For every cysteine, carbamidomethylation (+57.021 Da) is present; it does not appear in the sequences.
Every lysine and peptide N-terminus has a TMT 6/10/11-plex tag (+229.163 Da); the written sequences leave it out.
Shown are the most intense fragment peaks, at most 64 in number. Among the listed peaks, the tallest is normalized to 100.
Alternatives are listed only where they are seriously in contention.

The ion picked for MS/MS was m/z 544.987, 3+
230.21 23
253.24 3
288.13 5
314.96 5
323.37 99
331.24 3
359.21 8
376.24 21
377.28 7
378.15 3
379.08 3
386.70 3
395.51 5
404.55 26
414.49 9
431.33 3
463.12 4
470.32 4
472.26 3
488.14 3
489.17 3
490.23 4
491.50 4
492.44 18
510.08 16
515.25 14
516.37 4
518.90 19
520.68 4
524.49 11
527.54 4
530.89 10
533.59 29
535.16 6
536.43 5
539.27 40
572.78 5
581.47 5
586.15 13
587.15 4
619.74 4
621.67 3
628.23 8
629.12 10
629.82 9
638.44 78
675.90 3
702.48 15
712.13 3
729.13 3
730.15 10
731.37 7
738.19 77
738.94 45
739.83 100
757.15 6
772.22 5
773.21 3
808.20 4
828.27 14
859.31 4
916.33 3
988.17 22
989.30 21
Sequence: ELNWSELRK 99%
PTMs: only the fixed ones; Calculated mass: 1631.9401 Da; Matched intensity: 30%; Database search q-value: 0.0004; Protein: Glycerol-3-phosphate dehydrogenase, mitochondrial (Gpd2, Q64521); Position in protein: 580-588; Protein's organism: Mus musculus; Measured neutral mass: 1631.939 Da; Order taken from the database: L7-R8
Identified fragments:
- 376.24: y1
- 323.37: y3++
- 431.33: y5++
- 524.49: y6++
- 581.47: y7++
- 359.21: b1
- 472.26: b2
- 586.15: b3
- 772.22: b4
- 386.70: b4++
- 859.31: b5
- 988.17: b6
- 628.23: y3-NH3
- 515.25: y2-NH3 or y6-H2O++
- 539.27: precursor-H2O+++
- 377.28: y1 13C
- 587.15: b3 13C
- 773.21: b4 13C

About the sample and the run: The specimen is from Mus musculus. The proteins had been digested by trypsin. The spectra were recorded with CID fragmentation. MS2 resolution: low (0.5 m/z tolerance).